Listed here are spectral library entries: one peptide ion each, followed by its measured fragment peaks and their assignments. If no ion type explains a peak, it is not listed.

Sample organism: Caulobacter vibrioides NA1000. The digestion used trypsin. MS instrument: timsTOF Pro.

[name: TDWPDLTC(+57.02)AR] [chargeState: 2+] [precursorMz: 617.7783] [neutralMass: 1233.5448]
(217.081,40) [b2]
(302.113,26) [internal-DW]
(385.153,43) [b3-H2O]
(403.157,57) [b3]
(406.187,19) [y3]
(416.701,238) [y7 2+]
(482.209,19) [b4-H2O]
(500.208,19) [b4]
(507.234,132) [y4]
(509.744,309) [y8 2+]
(512.247,11) [internal-WPDL]
(608.780,41) [prec-H2O 2+]
(620.318,159) [y5]
(728.329,39) [b6]
(735.349,121) [y6]
(832.397,1000) [y7]
(1001.456,134) [y8-NH3]
(1018.464,14) [y8]
ID confidence: 99%

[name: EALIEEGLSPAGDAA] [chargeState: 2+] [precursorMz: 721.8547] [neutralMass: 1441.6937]
(201.085,168) [b2]
(296.161,111) [b3-H2O]
(314.171,159) [b3]
(315.128,221) [y4-H2O]
(341.145,735) [internal-PAGD]
(409.247,86) [b4-H2O]
(427.259,98) [b4]
(501.231,616) [y6]
(538.284,107) [b5-H2O]
(556.294,202) [b5]
(588.266,828) [y7]
(742.368,372) [b7]
(827.456,343) [a8]
(855.444,768) [b8]
(869.395,86) [y10-H2O]
(887.416,322) [y10]
(924.478,208) [b9-H2O]
(942.478,1000) [b9]
(1016.456,241) [y11]
(1110.589,88) [b11]
(1282.612,111) [b13]
ID confidence: 99%

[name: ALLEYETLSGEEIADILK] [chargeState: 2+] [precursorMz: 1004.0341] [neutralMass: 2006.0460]
(260.195,189) [y2]
(373.279,206) [y3]
(406.197,65) [internal-LEY]
(427.255,295) [b4]
(488.308,106) [y4]
(559.346,251) [y5]
(562.322,308) [a5]
(572.310,71) [b5-H2O]
(590.321,285) [b5]
(719.368,238) [b6]
(801.473,118) [y7]
(802.403,122) [b7-H2O]
(820.411,161) [b7]
(855.411,59) [y15 2+]
(911.969,124) [y16 2+]
(915.487,316) [b8-H2O]
(933.494,130) [b8]
(987.531,570) [y9]
(995.521,57) [prec-NH3 2+]
(1020.516,71) [b9]
(1056.557,83) [y10-H2O]
(1074.566,1000) [y10]
(1187.657,63) [y11]
(1288.686,49) [y12]
(1335.609,81) [b12]
(1399.744,55) [y13-H2O]
(1417.722,143) [y13]
(1418.721,191) [y13 13C]
ID confidence: 99%